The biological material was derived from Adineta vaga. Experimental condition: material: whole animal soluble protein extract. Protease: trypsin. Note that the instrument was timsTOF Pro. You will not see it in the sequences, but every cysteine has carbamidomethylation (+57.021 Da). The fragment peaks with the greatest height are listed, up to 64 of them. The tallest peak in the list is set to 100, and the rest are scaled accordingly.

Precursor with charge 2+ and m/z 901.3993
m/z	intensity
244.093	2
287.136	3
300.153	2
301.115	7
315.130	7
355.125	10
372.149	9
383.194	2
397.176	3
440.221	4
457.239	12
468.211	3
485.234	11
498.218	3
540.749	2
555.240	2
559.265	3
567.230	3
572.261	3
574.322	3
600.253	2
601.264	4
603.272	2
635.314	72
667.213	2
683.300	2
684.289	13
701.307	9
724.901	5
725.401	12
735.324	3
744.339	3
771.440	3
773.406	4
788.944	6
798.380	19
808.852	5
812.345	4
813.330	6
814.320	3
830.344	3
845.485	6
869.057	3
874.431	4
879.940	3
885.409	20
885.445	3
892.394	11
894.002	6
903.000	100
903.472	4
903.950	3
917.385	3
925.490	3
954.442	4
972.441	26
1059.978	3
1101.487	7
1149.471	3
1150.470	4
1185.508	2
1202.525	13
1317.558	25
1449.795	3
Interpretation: ANEGIDTESSYPYEAR (confidence 99%)
Modified residues: none
Chemical formula: C76H112N20O31
Calculated mass: 1800.7802 Da
Error: +2.1 ppm
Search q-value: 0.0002
Measured neutral mass: 1800.784 Da
Residues the ladder does not order: A1-N2, P12-R16
Fragment annotation: 244.093: internal-NE; 287.136: a3; 300.153: internal-EGI; 301.115: internal-NEG; 315.130: b3; 355.125: b4-NH3; 372.149: b4; 457.239: a5; 468.211: b5-NH3; 485.234: b5; 600.253: b6; 635.314: y5; 683.300: b7-H2O; 684.289: b7-NH3; 701.307: b7; 735.324: y13-H2O(2+); 744.339: y13(2+); 798.380: y6; 808.852: y14(2+); 812.345: b8-H2O; 813.330: b8-NH3; 830.344: b8; 885.409: y7; 892.394: precursor-H2O(2+); 917.385: b9; 954.442: y8-H2O; 972.441: y8; 1101.487: y9; 1149.471: b11-H2O; 1150.470: b11-NH3; 1185.508: y10-NH3; 1202.525: y10; 1317.558: y11